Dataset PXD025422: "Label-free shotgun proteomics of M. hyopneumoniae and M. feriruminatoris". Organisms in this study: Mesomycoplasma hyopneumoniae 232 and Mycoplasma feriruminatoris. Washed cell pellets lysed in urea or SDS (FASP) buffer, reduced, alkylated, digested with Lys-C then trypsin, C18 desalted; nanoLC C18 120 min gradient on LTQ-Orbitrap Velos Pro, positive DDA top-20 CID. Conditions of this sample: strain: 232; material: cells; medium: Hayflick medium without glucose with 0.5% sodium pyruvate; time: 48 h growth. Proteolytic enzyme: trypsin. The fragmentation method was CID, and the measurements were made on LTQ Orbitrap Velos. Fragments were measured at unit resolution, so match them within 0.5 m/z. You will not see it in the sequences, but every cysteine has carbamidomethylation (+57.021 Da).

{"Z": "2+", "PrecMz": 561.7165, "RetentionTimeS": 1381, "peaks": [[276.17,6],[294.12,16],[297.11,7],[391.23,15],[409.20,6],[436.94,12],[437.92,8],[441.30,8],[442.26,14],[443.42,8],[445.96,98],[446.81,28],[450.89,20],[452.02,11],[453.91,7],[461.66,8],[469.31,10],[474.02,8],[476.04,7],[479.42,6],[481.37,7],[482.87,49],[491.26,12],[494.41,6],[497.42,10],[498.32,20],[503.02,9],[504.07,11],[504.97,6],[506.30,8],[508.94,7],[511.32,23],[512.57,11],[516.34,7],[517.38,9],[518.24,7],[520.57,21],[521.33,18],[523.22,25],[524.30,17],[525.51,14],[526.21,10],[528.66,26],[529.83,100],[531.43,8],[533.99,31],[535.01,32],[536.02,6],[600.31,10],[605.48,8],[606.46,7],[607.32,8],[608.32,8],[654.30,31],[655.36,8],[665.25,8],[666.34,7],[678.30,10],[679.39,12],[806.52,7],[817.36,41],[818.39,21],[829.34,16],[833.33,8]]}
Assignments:
mz,ion
276.17,y2-18
294.12,y2
391.23,y3-18
409.20,y3
469.31,b4
482.87,y7^2
511.32,y8^2
523.22,y4
600.31,b5
654.30,y5
655.36,y5 isotope
817.36,y6
818.39,y6 isotope
829.34,b7
Possible peptides:
  TGM[Oxidation]YMNDM[Oxidation]K [99%]
PTMs: oxidation on M3 and oxidation on M8; Calculated monoisotopic mass: 1121.4192 Da; Bond coverage: 7 of 8; Source protein: Probable cytosol aminopeptidase (pepA, Q600J3); Order not shown by the fragments: M8-K9